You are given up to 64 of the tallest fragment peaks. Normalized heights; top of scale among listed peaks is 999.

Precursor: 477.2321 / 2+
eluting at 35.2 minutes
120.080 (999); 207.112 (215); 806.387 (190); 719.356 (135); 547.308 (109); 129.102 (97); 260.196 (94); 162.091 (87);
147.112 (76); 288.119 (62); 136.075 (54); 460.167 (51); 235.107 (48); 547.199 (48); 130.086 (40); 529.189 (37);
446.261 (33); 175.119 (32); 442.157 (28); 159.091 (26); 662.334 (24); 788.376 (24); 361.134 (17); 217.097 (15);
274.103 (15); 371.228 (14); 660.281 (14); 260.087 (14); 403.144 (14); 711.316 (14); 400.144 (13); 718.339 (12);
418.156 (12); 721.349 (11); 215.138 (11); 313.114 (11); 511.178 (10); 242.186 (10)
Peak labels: imm F = 120.080, y1-H2O = 129.102, y1-NH3 = 130.086, y1 = 147.112, a2 = 207.112, b2-H2O = 217.097, b2 = 235.107, y2-H2O = 242.186, internal SGD = 260.087, y2 = 260.196, internal GDT = 274.103, internal TGE = 288.119, internal SGDT = 361.134, y3-H2O = 371.228, internal DTGE = 403.144, y4 = 446.261, y5 = 547.308, y6 = 662.334, y7 = 719.356, y8-H2O = 788.376, y8 = 806.387
Plausible peptides:
1. FSGDTGEIK: 0.99
Modifications: none
Chemical formula: C41H64N10O16
Calculated monoisotopic mass: 952.4502 Da
Matched intensity: 83%
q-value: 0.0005
Neutral mass: 952.450 Da
Termini: one end was not made by the enzyme
Order taken from the database: G6-E7

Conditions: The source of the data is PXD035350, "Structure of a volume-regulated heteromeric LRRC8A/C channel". Organisms in this study: Homo sapiens and Mus musculus. The digesting enzyme was trypsin. What were the spectra measured on? Orbitrap Exploris 480.